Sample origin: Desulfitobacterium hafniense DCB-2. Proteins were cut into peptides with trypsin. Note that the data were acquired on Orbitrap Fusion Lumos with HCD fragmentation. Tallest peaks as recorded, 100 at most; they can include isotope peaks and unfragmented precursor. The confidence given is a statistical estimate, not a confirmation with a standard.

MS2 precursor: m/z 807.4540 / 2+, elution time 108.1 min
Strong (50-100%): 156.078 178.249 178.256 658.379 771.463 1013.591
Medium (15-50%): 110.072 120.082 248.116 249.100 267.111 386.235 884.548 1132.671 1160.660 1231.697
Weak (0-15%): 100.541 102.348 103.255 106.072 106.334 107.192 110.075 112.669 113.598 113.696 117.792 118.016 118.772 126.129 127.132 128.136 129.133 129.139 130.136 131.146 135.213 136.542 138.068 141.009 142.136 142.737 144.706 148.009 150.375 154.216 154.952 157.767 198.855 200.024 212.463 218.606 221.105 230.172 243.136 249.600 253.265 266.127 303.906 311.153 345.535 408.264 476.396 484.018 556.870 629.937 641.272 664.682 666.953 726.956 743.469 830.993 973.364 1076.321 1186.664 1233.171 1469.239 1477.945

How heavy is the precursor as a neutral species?
Evaluating 2 × (m/z − 1.00728) gives 1612.893 Da.

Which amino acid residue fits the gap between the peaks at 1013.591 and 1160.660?
The residue mass of phenylalanine (F) is 147.068, which matches the gap of 147.069.

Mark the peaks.
156.078: y1, 658.379: b5, 771.463: b6, 884.548: b7, 1013.591: b8, 1160.660: b9, 1231.697: b10, 138.068: y1-H2O, 266.127: y2-H2O, 267.111: y2-NH3, 743.469: a6, 1132.671: a9, 243.136: IE internal, 110.072: imm(H), 120.082: imm(F), 230.172: cleaved tag, 126.129: reporter, 127.132: reporter, 128.136: reporter, 129.133: reporter, 129.139: reporter, 130.136: reporter, 131.146: reporter

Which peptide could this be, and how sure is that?
[TMT6plex]-GIGSNLIEFAVQH
Reliability: almost certain, 99%

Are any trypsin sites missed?
No.

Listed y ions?
y1.